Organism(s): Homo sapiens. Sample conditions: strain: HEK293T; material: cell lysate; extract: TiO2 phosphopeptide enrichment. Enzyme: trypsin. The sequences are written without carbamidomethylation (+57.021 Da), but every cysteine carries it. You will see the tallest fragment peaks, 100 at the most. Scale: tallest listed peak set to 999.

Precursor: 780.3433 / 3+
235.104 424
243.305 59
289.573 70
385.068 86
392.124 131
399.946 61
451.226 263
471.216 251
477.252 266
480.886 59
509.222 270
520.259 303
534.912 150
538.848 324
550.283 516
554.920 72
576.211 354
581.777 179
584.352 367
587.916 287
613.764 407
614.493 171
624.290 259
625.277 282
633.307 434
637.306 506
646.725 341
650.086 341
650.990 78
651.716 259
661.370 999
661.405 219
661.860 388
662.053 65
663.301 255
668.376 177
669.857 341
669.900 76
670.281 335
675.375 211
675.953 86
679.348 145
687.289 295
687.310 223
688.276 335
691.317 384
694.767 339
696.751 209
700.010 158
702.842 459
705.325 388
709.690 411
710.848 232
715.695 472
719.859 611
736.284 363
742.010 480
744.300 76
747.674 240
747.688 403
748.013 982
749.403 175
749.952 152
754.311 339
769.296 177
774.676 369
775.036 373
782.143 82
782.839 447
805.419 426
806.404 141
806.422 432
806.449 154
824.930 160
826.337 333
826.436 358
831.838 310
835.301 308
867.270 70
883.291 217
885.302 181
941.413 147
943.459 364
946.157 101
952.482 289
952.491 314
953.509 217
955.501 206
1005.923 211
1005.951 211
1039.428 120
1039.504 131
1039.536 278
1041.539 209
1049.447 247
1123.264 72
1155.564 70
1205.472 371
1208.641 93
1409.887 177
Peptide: ELS(ph)NS(ph)PLRENSFGSPLEFR
Chance of being right: 90%
PTMs: phosphorylation on S3 and phosphorylation on S5
Theoretical neutral mass: 2338.0032 Da
Explained intensity: 19%
Cleavages seen: 7 of 18
Protein match: Serine/arginine repetitive matrix protein 2 (SRRM2, Q9UQ35)
Species: Homo sapiens
Measured neutral mass: 2338.008 Da
Interpreted peaks: 451.23 y_3; 661.37 y_5; 805.42 y_7; 952.49 y_8; 1039.54 y_9; 520.26 y_9++; 719.86 y_12++; 824.93 y_14++; 710.85 y_12-H2O++; 392.12 b_3-H2O; 883.29 b_7-H2O; 747.69 precursor-H3PO4+++; 774.68 precursor-NH3+++; 806.42 y_7 13C